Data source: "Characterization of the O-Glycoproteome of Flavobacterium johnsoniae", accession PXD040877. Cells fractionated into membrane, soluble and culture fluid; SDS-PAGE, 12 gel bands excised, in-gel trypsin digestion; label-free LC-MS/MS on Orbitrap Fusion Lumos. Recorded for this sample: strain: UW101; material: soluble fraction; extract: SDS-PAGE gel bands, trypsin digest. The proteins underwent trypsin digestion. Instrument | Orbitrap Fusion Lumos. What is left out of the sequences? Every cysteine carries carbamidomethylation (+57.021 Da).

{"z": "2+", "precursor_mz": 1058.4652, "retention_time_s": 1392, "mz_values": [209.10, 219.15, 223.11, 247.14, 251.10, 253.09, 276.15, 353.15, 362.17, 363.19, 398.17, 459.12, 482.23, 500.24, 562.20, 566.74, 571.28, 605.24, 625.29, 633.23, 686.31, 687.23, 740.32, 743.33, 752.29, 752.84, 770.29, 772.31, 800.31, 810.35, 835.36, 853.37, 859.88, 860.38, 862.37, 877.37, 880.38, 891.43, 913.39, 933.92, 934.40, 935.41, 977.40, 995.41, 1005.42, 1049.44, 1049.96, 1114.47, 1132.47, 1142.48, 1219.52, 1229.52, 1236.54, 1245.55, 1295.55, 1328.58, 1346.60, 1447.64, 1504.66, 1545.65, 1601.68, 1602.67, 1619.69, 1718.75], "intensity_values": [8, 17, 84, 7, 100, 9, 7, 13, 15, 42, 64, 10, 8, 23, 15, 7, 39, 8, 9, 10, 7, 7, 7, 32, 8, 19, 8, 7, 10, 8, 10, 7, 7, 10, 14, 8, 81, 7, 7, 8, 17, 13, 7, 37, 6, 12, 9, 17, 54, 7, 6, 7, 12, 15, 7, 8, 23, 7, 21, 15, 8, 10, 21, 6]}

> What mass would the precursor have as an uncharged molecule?
The m/z less the proton mass (1.00728), all multiplied by 2, is 2114.916 Da.

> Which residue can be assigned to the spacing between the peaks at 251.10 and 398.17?
The distance between the peaks is 147.07, which fits the residue mass of phenylalanine (F), 147.07.

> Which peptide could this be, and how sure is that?
SYFVDGTTIHDHGDAHSEK
Match confidence: confident

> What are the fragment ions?
b2 251.10 | a2 223.11 | y8 880.38 | b3 398.17 | y10 1132.47 | y3 363.19 | y5 571.28 | y9 995.41 | y7 743.33 | y12 1346.60 | y4 500.24 | y15 1619.69 | y14 1504.66 | y14²⁺ 752.84 | y10-H2O 1114.47 | FV-CO internal 219.15 | FVD internal 362.17 | y11 1245.55 | b14 1545.65 | y8-H2O 862.37 | b11 1236.54 | y16²⁺ isotope 860.38 | y15-NH3 1602.67 | precursor-NH3²⁺ 1049.96 | HD internal 253.09 | y4-H2O 482.23 | y15-H2O 1601.68 | b16²⁺ 877.37 | y15²⁺ 810.35 | AH internal 209.10 | y12-H2O 1328.58 | FV internal 247.14 | y9-H2O 977.40 | y10²⁺ 566.74 | y6 686.31 | y13 1447.64 | y2 276.15 | y16²⁺ 859.88 | b8-H2O 853.37 | y16 1718.75

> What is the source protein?
Glutaminyl-tRNA synthetase (Fjoh_1741, A5FJ48), residues 56 to 74.

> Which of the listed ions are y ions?
y2, y3, y4, y5, y6, y7, y8, y9, y10, y11, y12, y13, y14, y15 and y16.

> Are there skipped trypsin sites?
Count: 0.

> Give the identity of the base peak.
The identity of the m/z 251.10 peak is b2: the first 2 residues (SY), charge 1+.